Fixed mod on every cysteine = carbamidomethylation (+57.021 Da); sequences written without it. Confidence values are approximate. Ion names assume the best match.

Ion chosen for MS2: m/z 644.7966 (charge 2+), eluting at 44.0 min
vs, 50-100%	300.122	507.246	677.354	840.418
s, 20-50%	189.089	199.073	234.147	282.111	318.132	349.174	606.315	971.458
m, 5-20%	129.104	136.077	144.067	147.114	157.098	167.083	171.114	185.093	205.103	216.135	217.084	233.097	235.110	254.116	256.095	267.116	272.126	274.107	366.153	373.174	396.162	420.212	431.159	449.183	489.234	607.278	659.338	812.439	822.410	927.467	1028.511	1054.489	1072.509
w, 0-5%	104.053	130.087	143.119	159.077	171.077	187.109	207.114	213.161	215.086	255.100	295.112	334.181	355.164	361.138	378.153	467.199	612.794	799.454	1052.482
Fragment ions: y1 = 147.11 | y2 = 234.15 | y3 = 349.17 | y4 = 420.21 | y5 = 507.25 | y6 = 606.32 | y7 = 677.35 | y8 = 840.42 | y9 = 971.46 | y10 = 1072.51 | b2 = 217.08 | b3 = 318.13 | y1-H2O = 129.10 | y1-NH3 = 130.09 | y2-H2O = 216.14 | y5-H2O = 489.23 | y7-H2O = 659.34 | y8-H2O = 822.41 | y10-H2O = 1054.49 | b2-H2O = 199.07 | b3-H2O = 300.12 | b4-H2O = 431.16 | a2 = 189.09 | internal AV-CO = 143.12 | internal SA = 159.08 | internal AV = 171.11 | internal VS = 187.11 | internal TM-CO = 205.10 | internal YA-CO = 207.11 | internal TM-H2O = 215.09 | internal TM = 233.10 | internal YA = 235.11 | internal SAD-H2O = 256.10 | internal SAD = 274.11 | internal MY = 295.11 | internal YAV = 334.18 | internal SADS = 361.14 | internal MYA = 366.15 | internal VSAD = 373.17 | internal TMY-H2O = 378.15 | internal TMY = 396.16 | internal TMYA = 467.20 | immonium M = 104.05 | immonium Y = 136.08
Peptide call: DTTMYAVSADSK (prob. 99%)
Modified residues: none | Precursor mass error: +10.4 ppm | Explained intensity: 83% | Bonds covered: 10 of 11 | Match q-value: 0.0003 | Protein's organism: Homo sapiens | Measured neutral mass: 1287.579 Da

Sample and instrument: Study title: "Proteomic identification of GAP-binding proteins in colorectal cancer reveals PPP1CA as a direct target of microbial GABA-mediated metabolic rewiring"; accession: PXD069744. The origin of the sample is Homo sapiens. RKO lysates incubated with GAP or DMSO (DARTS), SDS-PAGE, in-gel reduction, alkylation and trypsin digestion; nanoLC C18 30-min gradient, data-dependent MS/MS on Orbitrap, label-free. Conditions of this sample: strain: RKO; material: cell lysate; health: colorectal cancer; treatment: vehicle (DMSO). Digested with trypsin. MS/MS on Orbitrap Fusion Lumos, fragmentation by HCD.